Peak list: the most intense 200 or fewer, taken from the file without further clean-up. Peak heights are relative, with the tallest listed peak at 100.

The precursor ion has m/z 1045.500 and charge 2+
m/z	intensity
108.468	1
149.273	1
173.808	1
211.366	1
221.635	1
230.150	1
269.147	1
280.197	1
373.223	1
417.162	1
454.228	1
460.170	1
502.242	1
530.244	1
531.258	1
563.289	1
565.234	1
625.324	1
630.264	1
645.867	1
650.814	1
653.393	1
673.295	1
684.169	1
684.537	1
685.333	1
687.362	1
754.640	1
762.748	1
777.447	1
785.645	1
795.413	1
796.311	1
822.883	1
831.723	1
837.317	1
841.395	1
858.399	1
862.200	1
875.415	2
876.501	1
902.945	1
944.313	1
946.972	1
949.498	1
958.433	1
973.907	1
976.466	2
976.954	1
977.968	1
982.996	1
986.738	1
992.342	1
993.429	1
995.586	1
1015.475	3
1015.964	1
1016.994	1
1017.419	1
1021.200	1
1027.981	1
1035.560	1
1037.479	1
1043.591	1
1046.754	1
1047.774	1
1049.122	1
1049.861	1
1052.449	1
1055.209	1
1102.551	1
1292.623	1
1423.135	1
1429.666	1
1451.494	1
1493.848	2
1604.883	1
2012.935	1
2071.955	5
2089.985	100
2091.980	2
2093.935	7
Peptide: EASELITDENLNEEEAKR, 0.60 / another sequence or form, 0.40
Identified fragments: b4 417.162, b5 530.244, b6-H2O 625.324, b8-H2O 841.395, y7-NH3 858.399, y7 875.415, b17²⁺ 958.433, y9 1102.551, y12-H2O 1429.666, precursor 2089.985

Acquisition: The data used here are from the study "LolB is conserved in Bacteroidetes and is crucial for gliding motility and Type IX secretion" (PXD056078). Source organism: Flavobacterium johnsoniae. The digest was prepared with trypsin. Acquisition was done on timsTOF Pro.